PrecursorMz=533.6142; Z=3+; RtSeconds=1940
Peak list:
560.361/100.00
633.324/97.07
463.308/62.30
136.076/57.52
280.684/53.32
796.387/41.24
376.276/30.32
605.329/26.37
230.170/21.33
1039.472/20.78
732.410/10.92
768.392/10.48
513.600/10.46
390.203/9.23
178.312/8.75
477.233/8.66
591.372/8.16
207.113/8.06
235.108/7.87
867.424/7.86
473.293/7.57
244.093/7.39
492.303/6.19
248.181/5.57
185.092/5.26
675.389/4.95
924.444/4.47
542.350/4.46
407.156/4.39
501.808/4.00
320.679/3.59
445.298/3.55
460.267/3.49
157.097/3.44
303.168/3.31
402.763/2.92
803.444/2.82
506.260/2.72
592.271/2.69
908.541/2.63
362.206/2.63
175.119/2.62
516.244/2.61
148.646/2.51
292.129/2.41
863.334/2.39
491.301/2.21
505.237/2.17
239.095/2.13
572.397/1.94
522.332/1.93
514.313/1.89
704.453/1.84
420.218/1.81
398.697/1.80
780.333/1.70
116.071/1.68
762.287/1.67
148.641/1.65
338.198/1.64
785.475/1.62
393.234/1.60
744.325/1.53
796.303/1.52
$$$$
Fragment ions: 376.276 -> y1, 463.308 -> y2, 560.361 -> y3, 280.684 -> y3++, 675.389 -> y4, 338.198 -> y4++, 732.410 -> y5, 803.444 -> y6, 390.203 -> b1, 477.233 -> b2, 633.324 -> b4, 796.387 -> b5, 867.424 -> b6, 924.444 -> b7, 1039.472 -> b8, 445.298 -> y2-H2O, 542.350 -> y3-H2O, 516.244 -> b3-H2O, 362.206 -> a1, 506.260 -> a3, 605.329 -> a4, 768.392 -> a5, 157.097 -> GV internal, 185.092 -> PS internal, 207.113 -> YA-CO internal, 235.108 -> YA internal, 244.093 -> AGD internal, 292.129 -> YAG internal, 407.156 -> YAGD internal, 136.076 -> immonium Y, 230.170 -> intact tag
First choice: (+229.16)-C(+57.02)SGVYAGDPSK(+229.16) - 0.99
Molecular formula: C63[13C]8H113N15[15N]2O22S; Error: +2.0 ppm; Explained intensity: 85%; Backbone bonds with an ion: 9 of 10; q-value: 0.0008; Stretches of unproven order: G3-V4

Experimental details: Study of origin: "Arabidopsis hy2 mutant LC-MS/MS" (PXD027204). The sample was prepared from Arabidopsis thaliana. Experimental condition: strain: Col-4; material: seedlings; genotype: wild type; medium: half-strength Murashige and Skoog, 1% sucrose, agar; fraction: 5. Digestion protease: trypsin. Instrument used: Orbitrap Fusion Lumos. Fragmentation used: HCD.